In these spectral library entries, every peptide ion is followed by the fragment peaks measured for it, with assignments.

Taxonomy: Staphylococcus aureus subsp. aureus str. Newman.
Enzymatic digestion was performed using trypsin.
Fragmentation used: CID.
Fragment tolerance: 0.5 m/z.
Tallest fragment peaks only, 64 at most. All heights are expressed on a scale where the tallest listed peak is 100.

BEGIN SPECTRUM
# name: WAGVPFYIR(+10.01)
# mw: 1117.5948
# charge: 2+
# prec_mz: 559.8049
No.,Peak m/z,rel_int,Annotation
1,230.15,2,a2
2,241.07,1,
3,258.07,8,b2
4,298.19,2,
5,315.18,8,b3
6,353.21,2,
7,369.24,2,
8,386.24,26,a4
9,397.24,3,b4-NH3
10,414.25,26,b4
11,488.38,2,
12,533.34,1,
13,537.34,3,
14,541.46,3,
15,542.41,4,
16,543.35,9,
17,545.28,1,
18,547.62,1,
19,551.15,20,parent-H2O 2+
20,551.90,1,
21,587.43,3,
22,691.18,1,
23,704.48,9,
24,705.52,100,y5
25,723.32,3,
26,804.51,2,y6
27,860.65,2,
28,861.61,25,y7
29,903.68,2,
30,904.71,1,
31,932.68,2,y8
END SPECTRUM
Reliability: 0.99

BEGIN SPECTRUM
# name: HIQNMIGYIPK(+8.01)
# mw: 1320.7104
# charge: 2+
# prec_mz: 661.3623
No.,Peak m/z,rel_int,Annotation
1,251.24,4,b2
2,252.15,6,y2
3,256.24,24,
4,284.27,7,
5,311.16,4,
6,341.25,5,
7,519.76,3,
8,524.64,3,
9,525.35,3,
10,552.54,5,
11,560.68,4,
12,561.53,4,
13,564.02,3,
14,576.42,7,
15,584.35,6,
16,599.38,3,
17,624.43,5,b5
18,625.50,3,
19,630.33,5,
20,633.59,4,
21,634.75,7,
22,637.03,3,
23,638.66,12,
24,639.65,4,
25,641.55,11,
26,642.68,8,
27,643.59,18,
28,646.18,4,
29,648.92,3,
30,652.18,60,parent-H2O 2+
31,652.95,4,
32,703.01,5,
33,737.47,6,b6
34,738.46,15,
35,740.48,4,
36,770.48,4,
37,783.12,3,
38,788.78,5,
39,794.50,7,b7
40,816.82,7,
41,832.89,6,
42,841.58,6,
43,853.47,22,
44,860.60,5,
45,862.70,8,
46,898.51,5,
47,899.48,5,
48,917.73,4,
49,926.53,4,y8-NH3
50,927.27,3,
51,943.64,4,y8
52,957.52,7,b8
53,981.56,10,
54,1011.59,10,
55,1021.75,5,
56,1037.62,7,
57,1038.63,100,
58,1054.70,5,
59,1055.85,4,
60,1070.62,26,b9
61,1071.61,25,y9
62,1151.85,4,
63,1167.59,7,b10
64,1184.79,4,y10
END SPECTRUM
Reliability: 0.99

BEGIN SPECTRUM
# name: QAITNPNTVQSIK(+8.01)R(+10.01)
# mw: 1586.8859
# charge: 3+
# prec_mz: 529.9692
No.,Peak m/z,rel_int,Annotation
1,176.03,7,
2,221.20,7,
3,249.26,8,
4,268.26,6,
5,295.34,9,b3-H2O
6,296.20,6,
7,313.18,5,b3
8,364.28,9,
9,379.21,8,
10,380.40,5,
11,397.30,16,b4-NH3
12,402.89,20,
13,411.82,13,b8-H2O 2+
14,416.08,5,
15,425.02,6,
16,426.00,7,
17,438.55,7,
18,452.24,8,
19,456.23,6,
20,463.67,10,
21,467.35,15,
22,477.41,7,
23,482.18,5,
24,483.54,5,
25,485.52,5,
26,492.33,8,
27,493.30,15,
28,502.96,5,
29,506.63,9,
30,509.01,9,
31,510.45,24,b5-H2O
32,511.49,24,
33,512.55,32,
34,513.53,8,
35,516.63,6,
36,518.12,97,
37,518.77,30,
38,520.61,76,
39,521.47,58,
40,522.51,5,
41,523.67,16,
42,579.24,8,
43,581.52,18,
44,587.79,59,y10 2+
45,591.46,6,
46,620.74,5,
47,629.86,6,
48,638.33,100,y11 2+
49,639.08,9,
50,648.52,9,
51,649.51,39,y5
52,677.37,5,
53,686.33,6,
54,694.84,63,y12 2+
55,695.55,7,
56,748.65,13,y6
57,785.89,8,
58,804.51,9,
59,809.57,51,
60,810.55,22,
61,822.66,12,
62,849.61,18,y7
63,910.62,6,
64,921.51,8,
END SPECTRUM
Reliability: 0.99

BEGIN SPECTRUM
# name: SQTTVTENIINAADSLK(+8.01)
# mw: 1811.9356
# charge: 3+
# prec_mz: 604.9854
No.,Peak m/z,rel_int,Annotation
1,420.28,21,y8 2+
2,456.13,11,
3,464.67,10,
4,470.39,13,y4
5,473.99,15,
6,478.67,10,
7,481.38,10,
8,487.80,40,b9 2+
9,490.49,11,
10,491.34,15,
11,499.31,16,b5-H2O
12,515.63,14,
13,517.40,13,b5
14,533.69,10,
15,535.34,9,
16,541.27,21,
17,544.46,24,b10 2+
18,547.86,9,
19,554.47,9,
20,569.47,9,
21,571.58,11,
22,581.83,10,
23,582.75,10,
24,586.67,25,
25,587.39,25,
26,591.26,14,
27,593.14,47,
28,595.73,44,
29,596.53,16,
30,612.47,15,y6
31,627.82,17,
32,636.81,16,
33,649.17,12,y12 2+
34,673.56,13,
35,689.10,13,
36,698.79,10,
37,700.06,11,
38,708.61,9,
39,725.37,15,
40,726.49,100,y7
41,729.84,11,
42,731.44,12,
43,739.13,9,
44,770.73,28,
45,771.56,12,
46,772.88,23,
47,773.70,16,
48,776.45,16,
49,777.33,12,
50,782.28,68,
51,783.14,16,
52,799.54,17,y15 2+
53,805.84,33,
54,806.64,54,
55,820.96,10,
56,829.73,11,
57,832.94,14,
58,838.62,18,
59,839.59,82,y8
60,843.55,13,
61,861.50,33,b8
62,952.58,10,y9
63,956.67,10,
64,974.69,52,b9
END SPECTRUM
Reliability: 0.99